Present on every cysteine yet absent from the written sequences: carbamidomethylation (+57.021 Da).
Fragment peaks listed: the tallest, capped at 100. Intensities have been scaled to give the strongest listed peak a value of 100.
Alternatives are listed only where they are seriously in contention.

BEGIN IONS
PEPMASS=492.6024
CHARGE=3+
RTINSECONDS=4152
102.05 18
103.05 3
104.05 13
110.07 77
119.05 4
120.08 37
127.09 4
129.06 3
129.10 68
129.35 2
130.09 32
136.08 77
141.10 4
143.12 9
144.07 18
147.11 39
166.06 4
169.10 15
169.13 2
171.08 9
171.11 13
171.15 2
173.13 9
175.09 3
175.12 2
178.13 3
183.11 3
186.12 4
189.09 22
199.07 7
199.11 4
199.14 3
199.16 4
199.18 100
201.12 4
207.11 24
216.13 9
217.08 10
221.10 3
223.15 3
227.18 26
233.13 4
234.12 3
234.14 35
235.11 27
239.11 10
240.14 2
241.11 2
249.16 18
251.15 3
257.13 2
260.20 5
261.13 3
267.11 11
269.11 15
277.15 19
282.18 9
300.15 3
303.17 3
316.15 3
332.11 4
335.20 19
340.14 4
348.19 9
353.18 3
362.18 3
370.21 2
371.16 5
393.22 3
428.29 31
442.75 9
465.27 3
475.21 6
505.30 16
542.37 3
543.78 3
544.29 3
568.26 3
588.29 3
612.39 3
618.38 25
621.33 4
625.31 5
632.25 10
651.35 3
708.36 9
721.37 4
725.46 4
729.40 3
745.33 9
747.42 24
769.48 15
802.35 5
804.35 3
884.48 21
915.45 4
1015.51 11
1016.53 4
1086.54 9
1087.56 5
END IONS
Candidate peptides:
* ILYAMHELGLTSK (high, 99%)
Modified residues: none; Calculated monoisotopic mass: 1474.7854 Da; Error: -0.0 ppm; Explained intensity: 69%; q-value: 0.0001; Neutral mass: 1474.785 Da; Order taken from the database: G9-L10
Fragment assignments:
199.18,a2+
110.07,Imm-H
136.08,Imm-Y
129.10,y1-H2O+
147.11,y1+
234.14,y2+
130.09,y1-NH3+
235.11,int. YA
227.18,b2+
618.38,y6+
207.11,int. YA-CO
747.42,y7+
189.09,int. TS
884.48,y8+
277.15,int. LY
335.20,y3+
102.05,Imm-E
249.16,int. LY-CO
505.30,y5+
269.11,int. MH
171.11,int. LG
104.05,Imm-M
267.11,int. HE
1015.51,y9+
239.11,int. HE-CO
442.75,y8++
171.08,int. TS-H2O
143.12,int. LG-CO
348.19,int. LYA
216.13,y2-H2O+
625.31,y11++
340.14,int. AMH
543.78,y10++
241.11,int. MH-CO

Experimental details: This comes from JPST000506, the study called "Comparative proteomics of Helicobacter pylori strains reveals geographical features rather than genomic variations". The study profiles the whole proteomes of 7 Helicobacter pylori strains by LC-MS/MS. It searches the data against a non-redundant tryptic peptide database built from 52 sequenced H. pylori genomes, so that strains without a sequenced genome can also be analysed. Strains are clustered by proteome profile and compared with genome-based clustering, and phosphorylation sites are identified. The sample: organism: Helicobacter pylori. The digesting enzyme was trypsin.